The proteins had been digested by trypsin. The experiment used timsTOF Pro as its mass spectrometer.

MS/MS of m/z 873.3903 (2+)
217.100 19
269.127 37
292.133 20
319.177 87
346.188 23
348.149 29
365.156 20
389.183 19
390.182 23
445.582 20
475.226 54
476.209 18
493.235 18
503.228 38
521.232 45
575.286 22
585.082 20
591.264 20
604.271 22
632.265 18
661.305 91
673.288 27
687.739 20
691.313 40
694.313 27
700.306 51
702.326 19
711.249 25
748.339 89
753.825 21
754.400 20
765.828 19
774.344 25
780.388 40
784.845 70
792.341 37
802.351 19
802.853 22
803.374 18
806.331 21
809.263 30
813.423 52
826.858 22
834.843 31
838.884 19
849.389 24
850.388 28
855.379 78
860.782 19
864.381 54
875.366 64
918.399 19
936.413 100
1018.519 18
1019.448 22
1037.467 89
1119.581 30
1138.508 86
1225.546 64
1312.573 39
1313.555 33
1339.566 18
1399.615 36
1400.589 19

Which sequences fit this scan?
AAGFSSSTTSTSWEGNR
Estimated probability: 0.99

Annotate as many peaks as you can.
y8 936.41
y5 661.31
y9 1037.47
y6 748.34
y10 1138.51
y11 1225.55
precursor-H2O^2 864.38
y4 475.23
y13^2 700.31
b6 521.23
b8-H2O 691.31
y12 1312.57
b6-H2O 503.23
b9-H2O 792.34
y13 1399.62
y7 849.39
y3 346.19
y15^2+i 802.85
y9-H2O 1019.45
y11-H2O^2 604.27
b14 1400.59
y8-H2O 918.40
y15^2 802.35

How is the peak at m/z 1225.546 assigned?
Identity of m/z 1225.546: y11 - the last 11 residues (STTSTSWEGNR), charge 1+.